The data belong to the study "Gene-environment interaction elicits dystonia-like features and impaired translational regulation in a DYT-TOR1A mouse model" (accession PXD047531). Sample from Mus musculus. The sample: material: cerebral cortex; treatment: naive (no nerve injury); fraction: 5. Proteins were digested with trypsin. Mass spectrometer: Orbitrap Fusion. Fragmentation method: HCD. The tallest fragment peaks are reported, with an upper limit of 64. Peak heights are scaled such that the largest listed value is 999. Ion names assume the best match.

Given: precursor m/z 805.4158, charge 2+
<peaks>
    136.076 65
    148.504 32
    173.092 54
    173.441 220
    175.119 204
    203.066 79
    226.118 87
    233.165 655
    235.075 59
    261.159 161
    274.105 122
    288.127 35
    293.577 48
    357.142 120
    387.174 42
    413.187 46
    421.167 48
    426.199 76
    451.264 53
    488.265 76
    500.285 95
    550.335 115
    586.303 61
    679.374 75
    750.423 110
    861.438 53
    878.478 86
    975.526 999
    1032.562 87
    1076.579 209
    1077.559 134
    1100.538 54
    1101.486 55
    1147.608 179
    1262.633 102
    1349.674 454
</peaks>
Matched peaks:
mz,ion
175.119,y1 +R
451.264,y3 +YL
550.335,y4 +V
679.374,y5 +E
750.423,y6 +A
878.478,y7 +Q
975.526,y8 +P
488.265,y8++
1076.579,y9 +T
1147.608,y10 +A
1262.633,y11 +D
1349.674,y12 +S
261.159,b2 +FI
861.438,y7-NH3
233.165,a2
173.092,internal-AT
203.066,internal-SD
226.118,internal-PQ
274.105,internal-SDA
426.199,internal-PQAE
136.076,immonium Y
What it could be:
* FISDATPQAEVYLR 99%
Modified residues: none
Molecular formula: C73H112N18O23
Mass error: +1.4 ppm
Matched intensity: 78%
Backbone bonds with an ion: 11 of 13
Source protein: TBC1 domain family member 7 (Tbc1d7, Q9D0K0)
Order not fixed by the main ion series: F1-I2, Y12-L13